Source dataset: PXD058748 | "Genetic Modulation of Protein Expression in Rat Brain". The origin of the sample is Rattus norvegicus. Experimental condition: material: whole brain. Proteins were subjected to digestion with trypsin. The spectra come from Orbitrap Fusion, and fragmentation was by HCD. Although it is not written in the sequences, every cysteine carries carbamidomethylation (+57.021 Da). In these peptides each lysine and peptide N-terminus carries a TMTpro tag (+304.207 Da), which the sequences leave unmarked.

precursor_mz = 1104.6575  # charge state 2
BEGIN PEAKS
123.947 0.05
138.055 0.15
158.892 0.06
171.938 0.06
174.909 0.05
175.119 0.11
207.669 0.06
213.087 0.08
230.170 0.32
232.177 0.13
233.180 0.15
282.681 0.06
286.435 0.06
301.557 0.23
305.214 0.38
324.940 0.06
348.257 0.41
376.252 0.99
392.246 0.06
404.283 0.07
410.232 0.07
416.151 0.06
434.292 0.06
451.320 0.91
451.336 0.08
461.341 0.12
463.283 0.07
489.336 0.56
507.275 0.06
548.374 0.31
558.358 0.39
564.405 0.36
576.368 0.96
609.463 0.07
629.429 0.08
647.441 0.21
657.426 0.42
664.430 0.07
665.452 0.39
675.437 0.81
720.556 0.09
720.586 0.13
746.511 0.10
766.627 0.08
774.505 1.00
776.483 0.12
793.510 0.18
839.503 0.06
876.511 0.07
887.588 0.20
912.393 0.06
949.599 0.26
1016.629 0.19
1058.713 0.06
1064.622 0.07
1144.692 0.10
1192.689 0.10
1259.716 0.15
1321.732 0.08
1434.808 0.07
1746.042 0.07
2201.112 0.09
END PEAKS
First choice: ALSVVLEQDGVQTLK - 0.99
Molecular formula: C86[13C]14H172N20[15N]4O30; Calculated mass: 2207.3022 Da; Mass error: -0.8 ppm; Intensity explained: 77%; Measured neutral mass: 2207.300 Da; Order not shown by the fragments: G10-V11
Fragment matches:
305.214  tag ion
348.257  a1
376.252  b1
434.292  y1-NH3
451.320  y1
461.341  a2
489.336  b2
548.374  a3
558.358  b3-H2O
564.405  y2
576.368  b3
647.441  y3-H2O
657.426  b4-H2O
665.452  y3
675.437  b4
746.511  a5
774.505  b5
776.483  y4-NH3
793.510  y4
887.588  b6
949.599  y6
1016.629  b7
1064.622  y7
1144.692  b8
1192.689  y8
1259.716  b9
1321.732  y9
1434.808  y10